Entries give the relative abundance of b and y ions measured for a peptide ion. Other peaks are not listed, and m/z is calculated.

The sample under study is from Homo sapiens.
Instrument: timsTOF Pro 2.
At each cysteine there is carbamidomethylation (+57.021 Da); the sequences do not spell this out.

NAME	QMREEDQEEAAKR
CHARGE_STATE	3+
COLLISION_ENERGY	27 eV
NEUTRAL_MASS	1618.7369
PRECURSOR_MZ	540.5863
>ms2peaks
352.1903 <100> <y6 2+>
374.2510 <74> <y3>
574.3307 <70> <y5>
746.3464 <7> <y12 2+>
789.3196 <42> <b6>
831.4319 <54> <y7>
917.3782 <35> <b7>
1046.4208 <39> <b8>
$$$$

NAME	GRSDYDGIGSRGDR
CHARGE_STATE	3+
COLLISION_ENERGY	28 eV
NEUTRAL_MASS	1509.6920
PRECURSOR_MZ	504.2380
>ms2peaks
409.2174 <39> <y8 2+>
504.7227 <21> <b10 2+>
548.2625 <46> <y10 2+>
649.2920 <43> <y12 2+>
694.2791 <100> <b6>
751.3005 <34> <b7>
864.3846 <9> <b8>
$$$$

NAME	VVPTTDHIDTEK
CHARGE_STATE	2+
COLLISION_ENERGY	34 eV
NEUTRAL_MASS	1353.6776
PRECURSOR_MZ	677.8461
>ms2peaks
377.2031 <46> <y3>
492.2300 <69> <y4>
605.3141 <32> <y5>
742.3730 <51> <y6>
857.4000 <50> <y7>
863.4622 <49> <b8>
958.4476 <66> <y8>
1059.4952 <100> <y9>
1156.5481 <46> <y10>
$$$$

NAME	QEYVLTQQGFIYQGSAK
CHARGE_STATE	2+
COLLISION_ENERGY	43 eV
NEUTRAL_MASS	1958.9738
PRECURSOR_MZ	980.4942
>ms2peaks
258.1085 <22> <b2>
362.2034 <18> <y4>
421.1718 <68> <b3>
490.2620 <100> <y5>
520.2402 <43> <b4>
633.3243 <76> <b5>
653.3253 <48> <y6>
734.3719 <32> <b6>
766.4094 <56> <y7>
862.4305 <19> <b7>
913.4778 <45> <y8>
970.4993 <37> <y9>
990.4891 <36> <b8>
1047.5105 <51> <b9>
1098.5579 <48> <y10>
1194.5790 <47> <b10>
1226.6165 <71> <y11>
1307.6631 <39> <b11>
1327.6641 <17> <y12>
1440.7482 <28> <y13>
1470.7263 <20> <b12>
1539.8165 <38> <y14>
1598.7849 <50> <b13>
$$$$

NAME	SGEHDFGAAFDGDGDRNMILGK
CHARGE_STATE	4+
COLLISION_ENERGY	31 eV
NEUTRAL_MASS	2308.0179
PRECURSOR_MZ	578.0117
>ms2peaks
317.2183 <52> <y3>
411.1623 <17> <b4>
430.3024 <54> <y4>
526.1892 <48> <b5>
588.2955 <65> <y11 2+>
645.8090 <69> <y12 2+>
719.3432 <100> <y13 2+>
730.2791 <43> <b7>
754.8618 <71> <y14 2+>
801.3162 <58> <b8>
831.4869 <54> <y7>
872.3533 <95> <b9>
1019.4218 <44> <b10>
1175.5837 <36> <y11>
$$$$

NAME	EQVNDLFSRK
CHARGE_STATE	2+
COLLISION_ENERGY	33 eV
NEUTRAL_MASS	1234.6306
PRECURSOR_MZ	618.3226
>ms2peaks
303.2139 <56> <y2>
537.3143 <37> <y4>
650.3984 <88> <y5>
765.4254 <100> <y6>
879.4683 <83> <y7>
978.5367 <63> <y8>
$$$$